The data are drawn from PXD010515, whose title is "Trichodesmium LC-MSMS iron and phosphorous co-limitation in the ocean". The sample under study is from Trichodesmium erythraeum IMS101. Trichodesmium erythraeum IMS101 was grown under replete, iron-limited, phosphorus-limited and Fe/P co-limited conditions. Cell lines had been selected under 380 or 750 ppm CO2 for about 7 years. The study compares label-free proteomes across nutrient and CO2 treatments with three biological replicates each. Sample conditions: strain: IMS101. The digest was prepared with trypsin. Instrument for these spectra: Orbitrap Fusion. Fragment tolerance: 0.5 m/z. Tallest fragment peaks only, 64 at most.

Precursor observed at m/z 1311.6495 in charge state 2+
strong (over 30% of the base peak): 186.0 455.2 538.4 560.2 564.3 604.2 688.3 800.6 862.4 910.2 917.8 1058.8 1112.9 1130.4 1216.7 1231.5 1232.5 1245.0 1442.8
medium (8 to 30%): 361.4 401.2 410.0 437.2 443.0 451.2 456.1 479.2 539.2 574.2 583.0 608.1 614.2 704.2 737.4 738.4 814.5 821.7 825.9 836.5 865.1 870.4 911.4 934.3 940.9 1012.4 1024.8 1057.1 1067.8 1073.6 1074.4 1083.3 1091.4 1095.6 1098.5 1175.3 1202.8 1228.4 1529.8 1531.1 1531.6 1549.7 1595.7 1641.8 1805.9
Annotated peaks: 186.0 (b2), 410.0 (b4-H2O), 560.2 (y5), 688.3 (y6), 870.4 (y8-H2O), 1073.6 (y10), 1130.4 (y11), 1231.5 (y12), 1232.5 (y12 13C), 1529.8 (y15), 1531.6 (b15-H2O), 1549.7 (b15), 1641.8 (y16-NH3), 1805.9 (y17)
Candidate: ANLEGANFFEANLTGANLSQANLSR (very likely, 90%)
PTMs: none
Elemental formula: C112H176N34O39
Theoretical neutral mass: 2621.2834 Da
Precursor mass error: +0.4 ppm
Share of listed intensity explained: 25%
Bonds covered: 8 of 24
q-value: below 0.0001
Protein: Pentapeptide repeat (Tery_3775, Q10Y52)
Location: 35-59
Protein's organism: Trichodesmium erythraeum
Neutral mass: 2621.284 Da